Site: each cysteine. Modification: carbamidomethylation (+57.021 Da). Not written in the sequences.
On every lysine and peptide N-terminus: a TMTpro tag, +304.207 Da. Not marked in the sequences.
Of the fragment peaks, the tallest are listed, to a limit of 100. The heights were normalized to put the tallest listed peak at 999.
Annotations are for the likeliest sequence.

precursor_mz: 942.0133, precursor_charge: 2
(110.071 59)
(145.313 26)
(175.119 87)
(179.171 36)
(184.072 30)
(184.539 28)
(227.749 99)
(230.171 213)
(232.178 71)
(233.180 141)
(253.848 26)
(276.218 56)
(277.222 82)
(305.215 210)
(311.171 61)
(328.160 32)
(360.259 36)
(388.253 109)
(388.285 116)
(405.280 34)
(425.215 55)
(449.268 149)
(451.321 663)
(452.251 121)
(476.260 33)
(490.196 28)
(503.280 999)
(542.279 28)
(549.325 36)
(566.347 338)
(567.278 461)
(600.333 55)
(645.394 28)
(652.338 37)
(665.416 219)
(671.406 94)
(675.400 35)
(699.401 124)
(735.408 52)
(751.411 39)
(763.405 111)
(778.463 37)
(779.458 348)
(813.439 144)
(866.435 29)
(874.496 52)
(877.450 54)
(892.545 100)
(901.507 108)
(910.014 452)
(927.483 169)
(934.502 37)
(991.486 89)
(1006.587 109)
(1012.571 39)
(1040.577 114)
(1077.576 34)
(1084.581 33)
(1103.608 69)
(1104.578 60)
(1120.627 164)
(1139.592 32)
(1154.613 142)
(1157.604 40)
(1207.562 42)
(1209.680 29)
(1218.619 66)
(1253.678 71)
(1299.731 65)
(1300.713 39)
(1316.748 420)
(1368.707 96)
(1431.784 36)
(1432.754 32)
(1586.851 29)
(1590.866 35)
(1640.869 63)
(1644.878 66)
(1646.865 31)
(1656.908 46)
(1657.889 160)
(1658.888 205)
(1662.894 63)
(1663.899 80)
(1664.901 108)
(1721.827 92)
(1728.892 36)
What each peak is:
- y(1)+ +K, 451.321
- y(2)+ +D, 566.347
- y(3)+ +V, 665.416
- y(4)+ +N, 779.458
- y(5)+ +I, 892.545
- y(6)+ +N, 1006.587
- y(7)+ +N, 1120.627
- y(9)+ +PV, 1316.748
- y(10)+ +D, 1431.784
- b(1)+ +M[Oxidation], 452.251
- b(2)+ +D, 567.278
- b(4)+ +PV, 763.405
- b(5)+ +N, 877.450
- b(6)+ +N, 991.486
- b(7)+ +I, 1104.578
- b(8)+ +N, 1218.619
- y(2)-NH3+, 549.325
- y(7)-NH3+, 1103.608
- y(9)-NH3+, 1299.731
- b(2)-CH4SO+, 503.280
- b(3)-CH4SO+, 600.333
- b(4)-CH4SO+, 699.401
- b(5)-CH4SO+, 813.439
- b(6)-CH4SO+, 927.483
- b(7)-CH4SO+, 1040.577
- b(8)-CH4SO+, 1154.613
- b(9)-CH4SO+, 1253.678
- b(10)-CH4SO+, 1368.707
- a(4)+, 735.408
- parent-CH4SO++, 910.014
- internal PVN, 311.171
- internal VNN, 328.160
- internal PVNN, 425.215
- intact tag, 305.215
Proposed sequence: M[Oxidation]DPVNNINVDK (0.99)
Modifications: oxidation on M1
Chemical formula: C68[13C]14H137N17[15N]4O26S
Share of listed intensity explained: 66%
Cleavages seen: 9 of 10
Protein: Lipopolysaccharide-responsive and beige-like anchor protein (LRBA, P50851)
Location: 239-249
Organism: Homo sapiens
Order not shown by the fragments: P3-V4

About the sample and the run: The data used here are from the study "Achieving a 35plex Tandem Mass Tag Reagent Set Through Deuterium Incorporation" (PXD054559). This one is from Homo sapiens. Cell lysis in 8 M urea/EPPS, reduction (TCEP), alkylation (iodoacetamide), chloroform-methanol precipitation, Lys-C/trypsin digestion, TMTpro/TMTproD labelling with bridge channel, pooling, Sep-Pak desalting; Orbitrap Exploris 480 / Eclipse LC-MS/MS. Proteolysis: trypsin. Fragmentation type: HCD.